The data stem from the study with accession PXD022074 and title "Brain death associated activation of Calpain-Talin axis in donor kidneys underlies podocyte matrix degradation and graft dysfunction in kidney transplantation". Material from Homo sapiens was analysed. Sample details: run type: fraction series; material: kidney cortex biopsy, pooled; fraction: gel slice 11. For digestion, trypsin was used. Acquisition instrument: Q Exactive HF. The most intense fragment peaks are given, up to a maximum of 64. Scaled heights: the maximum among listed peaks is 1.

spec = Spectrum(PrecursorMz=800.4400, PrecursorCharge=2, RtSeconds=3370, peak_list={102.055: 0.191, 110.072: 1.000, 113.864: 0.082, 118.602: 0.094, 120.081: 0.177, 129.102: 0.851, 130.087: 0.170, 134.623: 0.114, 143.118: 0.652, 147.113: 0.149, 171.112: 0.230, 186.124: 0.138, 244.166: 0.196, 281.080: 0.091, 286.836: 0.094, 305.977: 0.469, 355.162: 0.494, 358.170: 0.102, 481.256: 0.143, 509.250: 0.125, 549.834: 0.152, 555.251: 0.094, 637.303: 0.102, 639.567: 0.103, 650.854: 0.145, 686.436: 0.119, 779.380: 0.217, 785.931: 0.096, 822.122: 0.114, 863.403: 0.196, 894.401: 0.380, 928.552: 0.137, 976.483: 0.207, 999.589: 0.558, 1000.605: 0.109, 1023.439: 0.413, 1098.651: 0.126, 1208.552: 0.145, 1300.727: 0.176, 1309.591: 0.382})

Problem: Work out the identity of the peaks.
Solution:
| m/z | ion |
|---|---|
| 147.113 | y(1)+ +K |
| 686.436 | y(6)+ |
| 928.552 | y(8)+ +EL |
| 999.589 | y(9)+ +A |
| 1098.651 | y(10)+ +V |
| 549.834 | y(10)++ |
| 1300.727 | y(12)+ +SD |
| 650.854 | y(12)++ |
| 171.112 | b(2)+ +GL |
| 129.102 | y(1)-H2O+ |
| 130.087 | y(1)-NH3+ |
| 143.118 | a(2)+ |
| 102.055 | E immonium |

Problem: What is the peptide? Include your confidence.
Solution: GLESDVAELRAQLAK (prob. 99%)

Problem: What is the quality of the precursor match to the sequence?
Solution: Calculated m/z: 800.4387; error: +1.7 ppm.